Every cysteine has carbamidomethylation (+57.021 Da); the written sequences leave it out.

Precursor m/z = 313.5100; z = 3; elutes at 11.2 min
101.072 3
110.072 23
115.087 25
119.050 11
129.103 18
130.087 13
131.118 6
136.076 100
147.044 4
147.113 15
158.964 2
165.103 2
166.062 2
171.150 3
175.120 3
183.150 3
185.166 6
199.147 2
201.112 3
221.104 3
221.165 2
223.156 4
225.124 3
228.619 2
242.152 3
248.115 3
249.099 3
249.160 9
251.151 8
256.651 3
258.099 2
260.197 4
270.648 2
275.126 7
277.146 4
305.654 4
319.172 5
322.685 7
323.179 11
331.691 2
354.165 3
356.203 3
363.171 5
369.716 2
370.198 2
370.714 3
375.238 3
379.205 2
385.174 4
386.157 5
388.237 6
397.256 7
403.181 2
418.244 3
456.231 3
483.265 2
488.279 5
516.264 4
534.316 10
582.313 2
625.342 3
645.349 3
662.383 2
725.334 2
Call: YLQHHIK (90%)
Chemical formula: C44H67N13O10; Calculated mass: 937.5134 Da; Mass error: -5.5 ppm; Share of listed intensity explained: 58%; Cleavages seen: 6 of 6; Protein's organism: Homo sapiens
Peak annotations: 136.076 -> Y immonium, 110.072 -> H immonium, 129.103 -> y1-H2O, 147.113 -> y1, 130.087 -> y1-NH3, 323.179 -> y5-NH3 2+, 534.316 -> y4, 249.160 -> a2, 251.151 -> int HI, 275.126 -> int HH, 397.256 -> y3, 388.237 -> y6 2+, 260.197 -> y2, 223.156 -> int HI-CO, 101.072 -> Q immonium, 242.152 -> int LQ, 645.349 -> y5-NH3, 331.691 -> y5 2+

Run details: Organism of origin: Homo sapiens. Experimental condition: material: cell line. For digestion, trypsin was used. Tandem mass spectra were obtained by HCD.